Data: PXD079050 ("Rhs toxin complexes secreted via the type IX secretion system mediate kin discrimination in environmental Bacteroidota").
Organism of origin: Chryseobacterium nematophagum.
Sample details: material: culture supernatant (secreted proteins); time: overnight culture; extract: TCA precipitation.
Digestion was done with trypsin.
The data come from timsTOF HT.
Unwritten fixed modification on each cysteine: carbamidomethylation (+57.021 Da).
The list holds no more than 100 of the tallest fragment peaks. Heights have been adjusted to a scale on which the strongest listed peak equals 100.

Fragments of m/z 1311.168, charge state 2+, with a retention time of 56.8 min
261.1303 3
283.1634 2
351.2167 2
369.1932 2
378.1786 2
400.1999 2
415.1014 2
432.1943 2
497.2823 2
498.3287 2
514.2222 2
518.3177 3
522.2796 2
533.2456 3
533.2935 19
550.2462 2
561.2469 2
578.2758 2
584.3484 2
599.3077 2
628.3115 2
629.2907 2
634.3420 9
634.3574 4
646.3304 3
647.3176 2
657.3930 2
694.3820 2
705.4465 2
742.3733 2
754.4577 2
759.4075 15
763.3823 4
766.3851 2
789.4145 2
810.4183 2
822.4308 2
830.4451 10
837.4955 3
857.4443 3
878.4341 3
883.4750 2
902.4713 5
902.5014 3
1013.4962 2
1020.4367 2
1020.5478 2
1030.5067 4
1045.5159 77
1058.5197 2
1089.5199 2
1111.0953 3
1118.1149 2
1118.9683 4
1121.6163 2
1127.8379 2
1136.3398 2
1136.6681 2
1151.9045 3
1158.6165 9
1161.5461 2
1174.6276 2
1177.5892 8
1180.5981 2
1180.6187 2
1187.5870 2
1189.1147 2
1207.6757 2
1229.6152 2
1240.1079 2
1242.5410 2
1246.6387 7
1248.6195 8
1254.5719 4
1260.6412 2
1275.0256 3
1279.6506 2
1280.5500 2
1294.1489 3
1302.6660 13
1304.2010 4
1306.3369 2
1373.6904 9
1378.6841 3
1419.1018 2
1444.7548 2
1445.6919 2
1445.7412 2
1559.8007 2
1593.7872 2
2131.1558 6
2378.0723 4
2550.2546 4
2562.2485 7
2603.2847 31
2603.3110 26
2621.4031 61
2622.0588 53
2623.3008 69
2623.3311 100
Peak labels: [(533.2935, "y5"), (634.3420, "y6"), (763.3823, "y7"), (1045.5159, "y10"), (1158.6165, "y11"), (1373.6904, "y13"), (1444.7548, "y14"), (432.1943, "b4"), (533.2456, "b5"), (646.3304, "b6"), (759.4075, "b7"), (830.4451, "b8"), (1030.5067, "b10"), (1177.5892, "b11"), (1248.6195, "b12"), (628.3115, "b6-H2O"), (629.2907, "b6-NH3"), (742.3733, "b7-NH3"), (883.4750, "b9-H2O"), (1013.4962, "b10-NH3"), (1445.6919, "b14-H2O"), (1559.8007, "b15-NH3"), (1302.6660, "parent-NH3++")]
ID: M(+15.99)VNATLLAAEFAQSLPANETPSTTK (confident, 99%)
Chemical formula: C113H185N29O40S
Matched intensity: 29%
Backbone bonds with an ion: 13 of 24
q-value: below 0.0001
Protein match: Peptidase T (pepT, A0A3M7TBY1)
Protein positions: 244-268
Measured neutral mass: 2620.321 Da
Order not fixed by the main ion series: M1-A4, A9-E10, Q13-S14, P16-N18, P21-K25